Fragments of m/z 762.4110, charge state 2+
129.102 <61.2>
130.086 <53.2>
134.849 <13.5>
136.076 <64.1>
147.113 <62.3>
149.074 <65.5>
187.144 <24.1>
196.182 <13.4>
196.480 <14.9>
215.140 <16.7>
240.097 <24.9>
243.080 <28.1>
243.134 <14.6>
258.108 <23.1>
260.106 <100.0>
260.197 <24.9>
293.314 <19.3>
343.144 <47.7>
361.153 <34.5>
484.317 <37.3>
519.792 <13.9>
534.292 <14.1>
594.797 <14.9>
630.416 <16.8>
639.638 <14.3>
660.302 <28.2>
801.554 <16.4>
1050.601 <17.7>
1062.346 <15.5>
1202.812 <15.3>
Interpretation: MQTIEQYKEIIK
Confidence in the match: high
Modifications: none
Chemical formula: C68H114N16O21S
Precursor mass error: +0.6 ppm
Cleavages seen: 6 of 11
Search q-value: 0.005
Protein: Thioredoxin family protein (BG04_1819, A0A0B6AJJ7)
Protein positions: 4-15
Interpreted peaks:
129.102 <61.2> y1-H2O
130.086 <53.2> y1-NH3
134.849 <13.5> none
136.076 <64.1> imm. Y
147.113 <62.3> y1
149.074 <65.5> none
187.144 <24.1> int(TI-CO)
196.182 <13.4> none
196.480 <14.9> none
215.140 <16.7> int(TI)
240.097 <24.9> int(EQ-H2O)
243.080 <28.1> b2-NH3
243.134 <14.6> int(IE)
258.108 <23.1> int(EQ)
260.106 <100.0> b2
260.197 <24.9> y2
293.314 <19.3> none
343.144 <47.7> b3-H2O
361.153 <34.5> b3
484.317 <37.3> y4-H2O
519.792 <13.9> none
534.292 <14.1> int(YKEI)
594.797 <14.9> none
630.416 <16.8> y5
639.638 <14.3> none
660.302 <28.2> none
801.554 <16.4> none
1050.601 <17.7> y8
1062.346 <15.5> none
1202.812 <15.3> none

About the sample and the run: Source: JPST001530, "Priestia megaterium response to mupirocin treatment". Source species: Priestia megaterium NBRC 15308 = ATCC 14581. Sample conditions: strain: NBRC 15308 (ATCC 14581). The digestion used trypsin. Instrument: Q Exactive.